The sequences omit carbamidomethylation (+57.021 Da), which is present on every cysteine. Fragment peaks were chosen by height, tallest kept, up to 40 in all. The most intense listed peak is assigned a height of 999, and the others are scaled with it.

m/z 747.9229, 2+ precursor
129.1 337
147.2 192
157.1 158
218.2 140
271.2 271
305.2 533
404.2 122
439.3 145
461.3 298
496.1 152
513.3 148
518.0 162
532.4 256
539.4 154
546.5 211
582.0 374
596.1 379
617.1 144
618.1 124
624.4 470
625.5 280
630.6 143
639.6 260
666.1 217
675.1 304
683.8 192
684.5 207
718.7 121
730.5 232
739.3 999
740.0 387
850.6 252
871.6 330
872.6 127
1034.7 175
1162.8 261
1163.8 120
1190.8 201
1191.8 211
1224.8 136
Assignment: RNPAGKPELAGVSAK
Confidence: very strong
Chemical formula: C64H111N21O20
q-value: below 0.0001
Taxon: Toxoplasma gondii
Peak assignments:
| m/z | ion |
|---|---|
| 129.1 | a1+ or y1-H2O+ |
| 147.2 | y1+ |
| 218.2 | y2+ |
| 271.2 | b2+ |
| 305.2 | y3+ |
| 404.2 | y4+ |
| 439.3 | b4+ |
| 461.3 | y5+ |
| 518.0 | b10++ |
| 532.4 | y6+ |
| 546.5 | b11++ |
| 596.1 | b12++ |
| 624.4 | b6+ |
| 639.6 | b13++ |
| 675.1 | b14++ |
| 739.3 | parent-H2O++ |
| 850.6 | b8+ |
| 871.6 | y9+ |
| 872.6 | y9+ M+1 |
| 1034.7 | b10+ |
| 1162.8 | a12+ |
| 1190.8 | b12+ |
| 1224.8 | y13+ |

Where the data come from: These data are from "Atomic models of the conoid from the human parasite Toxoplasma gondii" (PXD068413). Sample: Toxoplasma gondii. Digest: trypsin. Instrument = Orbitrap Eclipse. The fragment scans are low resolution (about ±0.5 m/z).